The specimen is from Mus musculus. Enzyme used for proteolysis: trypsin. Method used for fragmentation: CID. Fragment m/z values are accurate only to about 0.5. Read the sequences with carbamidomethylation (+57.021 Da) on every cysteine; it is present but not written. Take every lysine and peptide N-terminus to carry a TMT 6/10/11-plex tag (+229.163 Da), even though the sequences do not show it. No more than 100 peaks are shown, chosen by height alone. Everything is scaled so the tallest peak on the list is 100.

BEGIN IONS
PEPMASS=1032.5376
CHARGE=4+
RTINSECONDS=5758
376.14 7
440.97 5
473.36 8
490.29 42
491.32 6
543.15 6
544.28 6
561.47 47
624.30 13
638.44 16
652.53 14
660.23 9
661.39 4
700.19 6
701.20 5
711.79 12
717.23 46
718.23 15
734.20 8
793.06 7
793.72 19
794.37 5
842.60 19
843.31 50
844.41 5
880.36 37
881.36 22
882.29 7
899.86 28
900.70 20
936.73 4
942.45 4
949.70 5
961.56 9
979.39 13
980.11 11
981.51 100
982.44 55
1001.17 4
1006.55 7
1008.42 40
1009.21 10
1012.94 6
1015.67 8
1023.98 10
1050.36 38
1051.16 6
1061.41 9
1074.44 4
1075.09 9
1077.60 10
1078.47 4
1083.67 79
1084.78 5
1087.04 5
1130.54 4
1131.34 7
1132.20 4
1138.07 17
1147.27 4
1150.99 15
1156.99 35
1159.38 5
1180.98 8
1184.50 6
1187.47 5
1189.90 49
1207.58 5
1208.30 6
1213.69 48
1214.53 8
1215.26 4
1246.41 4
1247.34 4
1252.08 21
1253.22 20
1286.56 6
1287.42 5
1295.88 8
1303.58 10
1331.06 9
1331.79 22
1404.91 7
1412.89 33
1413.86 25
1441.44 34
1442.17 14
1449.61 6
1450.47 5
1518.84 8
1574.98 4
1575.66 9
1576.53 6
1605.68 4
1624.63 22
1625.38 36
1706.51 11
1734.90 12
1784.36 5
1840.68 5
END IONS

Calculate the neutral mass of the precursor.
Using (m/z − 1.00728) × 4, the mass is 4126.121 Da.

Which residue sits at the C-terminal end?
That is lysine (K).

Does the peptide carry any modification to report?
No.

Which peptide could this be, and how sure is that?
GSHIPESPLQFYVNYPNSGSVSAYGPGLVYGVANK
Probability correct: 99%
Alternatives: nothing close

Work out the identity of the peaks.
[(376.14, "y(1)"), (473.36, "y(2)-NH3"), (490.29, "y(2)"), (491.32, "y(2) isotope"), (544.28, "y(3)-NH3"), (561.47, "y(3)"), (624.30, "b(4)"), (638.44, "b(10)++"), (652.53, "y(11)++"), (660.23, "y(4)"), (661.39, "y(4) isotope"), (711.79, "b(11)++"), (717.23, "y(5)"), (718.23, "y(5) isotope"), (793.72, "b(12)++"), (843.31, "b(13)++"), (880.36, "y(6)"), (881.36, "y(6) isotope"), (899.86, "b(14)++"), (961.56, "y(7)-H2O"), (979.39, "y(7)"), (981.51, "b(15)++"), (1083.67, "y(20)++"), (1087.04, "b(17)++"), (1252.08, "b(21)++ or y(33)+++"), (1295.88, "b(22)++"), (1303.58, "y(11)"), (1331.06, "b(23)++"), (1412.89, "b(24)++"), (1441.44, "b(25)++"), (1574.98, "b(28)++"), (1624.63, "y(14) or b(29)++")]

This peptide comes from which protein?
Filamin-B (Flnb, Q80X90), residues 1804 to 1838.

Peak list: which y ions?
y1, y2, y3, y4, y5, y6, y7, y11 and y20.

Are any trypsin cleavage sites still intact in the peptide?
No missed sites.